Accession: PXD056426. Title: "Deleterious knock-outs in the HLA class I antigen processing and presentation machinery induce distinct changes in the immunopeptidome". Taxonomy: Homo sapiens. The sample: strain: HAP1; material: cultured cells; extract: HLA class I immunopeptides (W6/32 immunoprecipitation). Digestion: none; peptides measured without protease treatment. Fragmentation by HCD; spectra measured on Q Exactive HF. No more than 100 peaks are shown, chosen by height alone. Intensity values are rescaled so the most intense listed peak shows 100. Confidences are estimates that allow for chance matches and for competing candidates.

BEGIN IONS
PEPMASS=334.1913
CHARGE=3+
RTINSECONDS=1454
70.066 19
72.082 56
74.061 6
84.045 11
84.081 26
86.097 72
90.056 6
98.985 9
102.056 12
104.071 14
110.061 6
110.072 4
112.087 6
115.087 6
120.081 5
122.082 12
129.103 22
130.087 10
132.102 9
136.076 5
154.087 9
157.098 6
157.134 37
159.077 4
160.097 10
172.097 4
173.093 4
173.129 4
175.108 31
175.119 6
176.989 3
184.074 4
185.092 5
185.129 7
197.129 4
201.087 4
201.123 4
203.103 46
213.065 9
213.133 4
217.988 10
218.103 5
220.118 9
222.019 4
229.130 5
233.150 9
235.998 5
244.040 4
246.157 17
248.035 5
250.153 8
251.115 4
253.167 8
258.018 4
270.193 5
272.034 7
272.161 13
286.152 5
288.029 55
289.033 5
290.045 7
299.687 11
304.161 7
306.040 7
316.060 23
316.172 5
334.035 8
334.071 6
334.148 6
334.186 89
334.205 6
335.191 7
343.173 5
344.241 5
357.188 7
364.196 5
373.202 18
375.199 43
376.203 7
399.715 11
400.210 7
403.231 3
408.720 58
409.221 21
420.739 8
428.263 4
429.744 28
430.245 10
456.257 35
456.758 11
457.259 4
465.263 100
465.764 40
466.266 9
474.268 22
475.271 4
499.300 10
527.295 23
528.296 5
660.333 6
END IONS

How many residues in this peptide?
It contains 9 residues.

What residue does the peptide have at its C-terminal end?
A (alanine).

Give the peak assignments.
90.056 y1, 246.157 y2, 375.199 y3, 474.268 y4, 660.333 y6, 408.720 y7²⁺, 465.263 y8²⁺, 185.129 b2, 527.295 b5, 456.257 b8²⁺, 229.130 y2-NH3, 357.188 y3-H2O, 399.715 y7-H2O²⁺, 400.210 y7-NH3²⁺, 157.134 a2, 499.300 a5, 270.193 int LR, 286.152 int ER, 343.173 int RGE, 72.082 Imm-V, 84.045 Imm-E-H2O, 86.097 Imm-L/I, 102.056 Imm-E, 112.087 Imm-R-NH3, 376.203 y3 iso1, 409.221 y7²⁺ iso1, 456.758 b8²⁺ iso1, 457.259 b8²⁺ iso2, 465.764 y8²⁺ iso1, 466.266 y8²⁺ iso2, 475.271 y4 iso1, 528.296 b5 iso1

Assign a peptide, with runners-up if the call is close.
ALRGEVERA
How sure: 99%

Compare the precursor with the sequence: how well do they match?
The error is +5.9 ppm relative to the theoretical m/z of 334.1893.

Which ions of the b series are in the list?
b2, b5 and b8.